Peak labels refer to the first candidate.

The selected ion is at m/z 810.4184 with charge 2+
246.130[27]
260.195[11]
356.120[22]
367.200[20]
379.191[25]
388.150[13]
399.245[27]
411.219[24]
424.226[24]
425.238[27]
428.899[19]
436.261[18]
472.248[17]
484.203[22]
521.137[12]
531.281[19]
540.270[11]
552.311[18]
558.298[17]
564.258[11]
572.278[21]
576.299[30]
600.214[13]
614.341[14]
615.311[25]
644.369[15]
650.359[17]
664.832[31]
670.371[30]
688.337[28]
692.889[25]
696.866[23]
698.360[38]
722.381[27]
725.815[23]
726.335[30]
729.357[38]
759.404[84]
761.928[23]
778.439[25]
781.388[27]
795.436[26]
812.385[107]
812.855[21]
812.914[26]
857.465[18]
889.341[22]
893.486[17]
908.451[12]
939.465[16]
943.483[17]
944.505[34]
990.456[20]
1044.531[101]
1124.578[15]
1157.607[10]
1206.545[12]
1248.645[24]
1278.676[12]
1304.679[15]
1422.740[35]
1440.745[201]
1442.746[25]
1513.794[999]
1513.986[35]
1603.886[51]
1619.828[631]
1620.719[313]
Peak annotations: 729.357 -> y7; 943.483 -> y8 +K[hydroxyisobutyryl]; 472.248 -> y8 2+; 1044.531 -> y9 +T; 1157.607 -> y10 +I; 576.299 -> b5; 558.298 -> b5-H2O; 1619.828 -> prec
Shortlist: {"LDFSITK[hydroxyisobutyryl]DPAAEAR": "40%"}
Neutral mass: 1618.822 Da

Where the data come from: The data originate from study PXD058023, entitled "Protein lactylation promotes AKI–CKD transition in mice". Sample from Mus musculus. Recorded for this sample: material: kidney. Proteins were subjected to digestion with trypsin. Instrument for these spectra: timsTOF Pro. The peak lists were processed by MaxQuant, which moves fragments of known charge to their 1+ m/z.